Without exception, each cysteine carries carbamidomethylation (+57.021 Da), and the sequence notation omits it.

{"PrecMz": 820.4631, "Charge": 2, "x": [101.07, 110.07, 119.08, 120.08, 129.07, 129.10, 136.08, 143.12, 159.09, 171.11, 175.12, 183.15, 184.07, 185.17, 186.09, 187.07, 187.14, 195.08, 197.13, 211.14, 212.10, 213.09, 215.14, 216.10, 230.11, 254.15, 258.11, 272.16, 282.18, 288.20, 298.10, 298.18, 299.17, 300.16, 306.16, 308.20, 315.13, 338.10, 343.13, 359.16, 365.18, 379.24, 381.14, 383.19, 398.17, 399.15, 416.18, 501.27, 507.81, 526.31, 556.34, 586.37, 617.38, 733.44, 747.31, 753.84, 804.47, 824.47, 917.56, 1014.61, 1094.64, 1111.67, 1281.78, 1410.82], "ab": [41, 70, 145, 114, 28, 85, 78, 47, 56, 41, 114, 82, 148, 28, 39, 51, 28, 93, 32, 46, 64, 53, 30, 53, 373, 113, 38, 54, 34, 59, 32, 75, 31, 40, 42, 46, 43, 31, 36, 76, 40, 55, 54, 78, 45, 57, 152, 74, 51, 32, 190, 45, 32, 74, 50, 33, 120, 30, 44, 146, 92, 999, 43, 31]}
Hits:
1) TQEGIPPLAFLNALR: 0.99
Chemical formula: C75H122N20O21; Explained intensity: 69%; Cleavages seen: 11 of 14; From protein: Ubiquitin carboxyl-terminal hydrolase (NCU01919, Q7SH87); Residues: 163-177; Taxon: Neurospora crassa; Observed mass: 1638.912 Da
Assigned peaks: 1111.67 y10+, 230.11 b2+, 556.34 y10++, 416.18 b4+, 1014.61 y9+, 804.47 y7+, 175.12 y1+, 120.08 imm. F, 1094.64 y10-NH3+, 183.15 internal IP-CO, 359.16 b3+, 733.44 y6+, 212.10 b2-H2O+, 288.20 y2+, 399.15 b4-NH3+, 379.24 internal PPLA, 213.09 b2-NH3+, 507.81 y9++, 187.07 internal EG, 143.12 internal GI-CO, 308.20 internal IPP, 211.14 internal IP, 586.37 y5+, 398.17 b4-H2O+, 917.56 y8+, 315.13 internal QEG, 1281.78 y12+, 171.11 internal GI, 101.07 imm. Q, 300.16 internal EGI, 186.09 internal NA, 258.11 internal QE, 282.18 internal PLA, 526.31 internal PPLAF, 1410.82 y13+, 299.17 internal LNA

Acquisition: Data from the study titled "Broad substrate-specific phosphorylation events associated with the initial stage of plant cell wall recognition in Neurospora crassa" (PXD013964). Species: Neurospora crassa. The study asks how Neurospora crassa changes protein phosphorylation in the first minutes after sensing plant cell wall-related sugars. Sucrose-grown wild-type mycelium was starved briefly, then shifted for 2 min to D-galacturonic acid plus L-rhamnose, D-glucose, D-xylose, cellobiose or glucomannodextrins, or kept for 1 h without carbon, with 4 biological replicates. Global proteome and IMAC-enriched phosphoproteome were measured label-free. Digestion was done with trypsin. These spectra were measured on Q Exactive.